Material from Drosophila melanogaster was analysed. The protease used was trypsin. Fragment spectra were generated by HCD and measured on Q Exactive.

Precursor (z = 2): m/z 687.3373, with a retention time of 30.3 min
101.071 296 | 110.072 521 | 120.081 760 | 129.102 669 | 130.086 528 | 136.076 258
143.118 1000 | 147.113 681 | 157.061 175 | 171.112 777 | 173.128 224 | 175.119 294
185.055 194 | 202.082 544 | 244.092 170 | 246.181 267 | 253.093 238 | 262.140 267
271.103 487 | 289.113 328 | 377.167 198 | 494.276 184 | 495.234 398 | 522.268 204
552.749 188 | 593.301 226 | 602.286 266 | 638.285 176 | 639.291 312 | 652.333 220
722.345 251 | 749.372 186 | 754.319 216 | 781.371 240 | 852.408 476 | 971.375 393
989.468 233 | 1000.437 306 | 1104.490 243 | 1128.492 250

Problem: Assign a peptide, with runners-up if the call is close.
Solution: {"AVVDHAEYDQVK": "near certain, 99%"}

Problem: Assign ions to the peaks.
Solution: Imm-Q at 101.071, Imm-H at 110.072, y(1)-18 at 129.102, y(1)-17 at 130.086, Imm-Y at 136.076, a(2) at 143.118, y(1) at 147.113, b(2) at 171.112, DQ internal at 244.092, y(2) at 246.181, DH internal at 253.093, y(8)(2+) at 495.234, b(5) at 522.268, y(9)(2+) at 552.749, b(6) at 593.301, y(10)(2+) at 602.286, y(5) at 652.333, b(7) at 722.345, y(6) at 781.371, y(7) at 852.408, y(8) at 989.468, b(9) at 1000.437, y(9) at 1104.490, b(10) at 1128.492

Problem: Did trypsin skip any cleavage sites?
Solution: None present.

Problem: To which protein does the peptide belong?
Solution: Probable RNA-binding protein CG14230 (CG14230, Q9VWD4), residues 536 to 547.

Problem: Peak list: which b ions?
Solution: b2, b5, b6, b7, b9 and b10.

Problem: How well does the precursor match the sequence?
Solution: The m/z calculates to 687.3384, so the error is -1.6 ppm.